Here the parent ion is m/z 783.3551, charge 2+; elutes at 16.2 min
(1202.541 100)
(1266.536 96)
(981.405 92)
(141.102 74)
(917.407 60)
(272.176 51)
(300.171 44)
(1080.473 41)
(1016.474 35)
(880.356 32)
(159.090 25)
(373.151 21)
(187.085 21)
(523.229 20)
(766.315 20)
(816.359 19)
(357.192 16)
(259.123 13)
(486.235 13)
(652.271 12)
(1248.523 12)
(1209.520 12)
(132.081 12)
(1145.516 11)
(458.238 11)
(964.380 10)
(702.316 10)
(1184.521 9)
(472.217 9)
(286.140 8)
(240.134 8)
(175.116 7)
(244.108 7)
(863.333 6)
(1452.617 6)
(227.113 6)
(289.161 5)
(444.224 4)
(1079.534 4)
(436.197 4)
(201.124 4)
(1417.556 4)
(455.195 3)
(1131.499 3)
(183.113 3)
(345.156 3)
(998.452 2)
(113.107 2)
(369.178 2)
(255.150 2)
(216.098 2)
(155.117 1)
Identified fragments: 1202.541: y11-CH4SO | 1266.536: y11 | 981.405: y8 | 917.407: y8-CH4SO | 272.176: a2 | 300.171: b2 | 1080.473: y9 | 1016.474: y9-CH4SO | 880.356: y7 | 159.090: immonium W | 373.151: internal WGE | 523.229: y4 | 766.315: y6 | 816.359: y7-CH4SO | 357.192: b3 | 486.235: b4 | 652.271: y5 | 1248.523: y11-H2O | 1209.520: y10 | 1145.516: y10-CH4SO | 458.238: a4 | 964.380: y8-NH3 | 702.316: y6-CH4SO | 472.217: internal WGEV | 286.140: internal GEV | 175.116: y1 | 244.108: internal WG | 863.333: y7-NH3 | 1452.617: y12 | 289.161: y2 | 436.197: y3 | 201.124: internal VT | 183.113: internal VT-H2O | 216.098: internal TN
Assignment: LWGEVTNNESM(ox)NR
Confidence in the match: 0.99
Close rivals: none in contention
Modifications: oxidation on M11; Calculated mass: 1564.6940 Da; Mass error: +1.0 ppm; Order taken from the database: none

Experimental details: Cleavage enzyme: trypsin.